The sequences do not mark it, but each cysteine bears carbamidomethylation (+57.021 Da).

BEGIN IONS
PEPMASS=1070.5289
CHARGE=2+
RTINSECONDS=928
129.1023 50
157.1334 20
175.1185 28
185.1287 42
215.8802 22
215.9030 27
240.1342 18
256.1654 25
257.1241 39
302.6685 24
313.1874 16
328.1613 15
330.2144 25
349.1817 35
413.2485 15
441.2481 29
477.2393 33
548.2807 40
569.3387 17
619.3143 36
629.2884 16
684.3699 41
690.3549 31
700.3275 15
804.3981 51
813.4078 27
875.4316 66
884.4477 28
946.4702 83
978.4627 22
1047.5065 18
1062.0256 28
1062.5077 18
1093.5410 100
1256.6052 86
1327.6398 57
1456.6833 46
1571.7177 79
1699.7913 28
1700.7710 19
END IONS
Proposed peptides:
1. ALAGQKDEAYFAANAAAQSSR (prob. 99%)
Monoisotopic mass: 2139.0345 Da | Explained intensity: 83% | Backbone bonds with an ion: 18 of 20 | Organism: Brachypodium distachyon | Residues the ladder does not order: A1-L2
Fragment annotation: 175.1185 y1+, 349.1817 y3+, 477.2393 y4+, 548.2807 y5+, 619.3143 y6+, 690.3549 y7+, 804.3981 y8+, 875.4316 y9+, 946.4702 y10+, 1093.5410 y11+, 1256.6052 y12+, 1327.6398 y13+, 1456.6833 y14+, 1571.7177 y15+, 1699.7913 y16+, 978.4627 y19++, 185.1287 b2+, 256.1654 b3+, 313.1874 b4+, 441.2481 b5+, 569.3387 b6+, 684.3699 b7+, 813.4078 b8+, 884.4477 b9+, 1047.5065 b10+, 157.1334 a2+, 413.2485 a5+, 1062.0256 p-NH3++, 257.1241 int(AGQ), 328.1613 int(AANA)

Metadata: Source organism: Brachypodium distachyon. Recorded for this sample: material: leaf; health: healthy; extract: co-immunoprecipitation eluate, in-gel trypsin digest. The peptides come from proteins digested with trypsin. Setup: Q Exactive HF, HCD.